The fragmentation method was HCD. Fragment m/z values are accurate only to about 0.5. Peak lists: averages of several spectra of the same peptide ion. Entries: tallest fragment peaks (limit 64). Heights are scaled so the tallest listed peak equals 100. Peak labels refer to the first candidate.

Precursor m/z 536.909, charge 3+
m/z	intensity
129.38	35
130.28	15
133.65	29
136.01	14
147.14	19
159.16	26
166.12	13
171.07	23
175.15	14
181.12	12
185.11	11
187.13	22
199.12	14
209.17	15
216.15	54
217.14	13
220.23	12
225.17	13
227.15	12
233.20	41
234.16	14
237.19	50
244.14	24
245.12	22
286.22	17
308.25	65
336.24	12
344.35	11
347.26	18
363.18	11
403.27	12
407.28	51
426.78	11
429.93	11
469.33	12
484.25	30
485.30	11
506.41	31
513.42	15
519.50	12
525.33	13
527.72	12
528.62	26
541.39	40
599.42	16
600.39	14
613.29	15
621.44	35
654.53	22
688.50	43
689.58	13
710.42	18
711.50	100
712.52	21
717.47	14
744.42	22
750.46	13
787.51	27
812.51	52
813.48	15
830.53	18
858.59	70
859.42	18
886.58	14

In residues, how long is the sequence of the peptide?
It contains 15 residues.

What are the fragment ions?
513.42 y4; 600.39 y5 +S; 344.35 y6²⁺ +S; 744.42 y7 +G; 237.19 b2 +VH; 308.25 b3 +A; 407.28 b4 +V; 506.41 b5 +V; 621.44 b6 +D; 750.46 b7 +E; 209.17 a2

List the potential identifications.
VHAVVDEDGSSHDEL - 99%

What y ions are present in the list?
y4, y5, y6 and y7.

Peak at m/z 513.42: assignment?
Assignment for m/z 513.42: y4, i.e. the last 4 residues (HDEL), charge 1+.

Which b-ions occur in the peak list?
b2, b3, b4, b5, b6 and b7.